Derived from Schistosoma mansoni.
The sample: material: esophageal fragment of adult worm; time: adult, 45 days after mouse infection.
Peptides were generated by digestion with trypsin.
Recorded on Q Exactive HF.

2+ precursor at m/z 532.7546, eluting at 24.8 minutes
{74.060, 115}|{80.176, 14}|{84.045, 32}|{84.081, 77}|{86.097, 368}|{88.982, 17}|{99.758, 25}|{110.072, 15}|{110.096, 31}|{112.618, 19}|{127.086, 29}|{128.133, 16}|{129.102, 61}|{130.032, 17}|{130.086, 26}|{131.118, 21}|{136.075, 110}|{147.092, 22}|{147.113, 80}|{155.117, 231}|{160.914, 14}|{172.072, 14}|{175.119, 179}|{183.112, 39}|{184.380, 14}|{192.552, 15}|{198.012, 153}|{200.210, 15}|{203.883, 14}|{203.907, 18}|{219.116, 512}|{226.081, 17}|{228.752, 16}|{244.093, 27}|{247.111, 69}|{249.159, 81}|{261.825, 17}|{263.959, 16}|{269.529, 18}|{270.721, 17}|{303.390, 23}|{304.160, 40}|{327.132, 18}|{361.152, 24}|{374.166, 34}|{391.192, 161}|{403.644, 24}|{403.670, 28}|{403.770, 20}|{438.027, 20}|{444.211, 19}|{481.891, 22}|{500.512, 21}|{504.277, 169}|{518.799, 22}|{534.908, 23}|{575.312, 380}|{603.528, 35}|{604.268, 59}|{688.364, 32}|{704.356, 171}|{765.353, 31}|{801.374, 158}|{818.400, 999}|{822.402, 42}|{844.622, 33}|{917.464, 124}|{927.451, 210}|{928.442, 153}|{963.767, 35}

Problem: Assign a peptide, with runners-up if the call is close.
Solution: M(ox)VNEALSER (0.99)

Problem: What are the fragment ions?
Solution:
- y1, 175.119
- y2, 304.160
- y3, 391.192
- y4, 504.277
- y5, 575.312
- y6, 704.356
- y7, 818.400
- y8, 917.464
- b2, 247.111
- b3, 361.152
- y3-NH3, 374.166
- y7-NH3, 801.374
- b2-CH4SO, 183.112
- a2, 219.116
- internal NE-H2O, 226.081
- internal NE, 244.093
- Imm-E-H2O, 84.045
- Imm-L/I, 86.097

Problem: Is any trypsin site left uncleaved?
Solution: No missed sites.

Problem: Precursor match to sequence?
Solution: Error in ppm: -2.0 (calculated m/z 532.7557).

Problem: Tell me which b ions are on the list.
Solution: b2 and b3.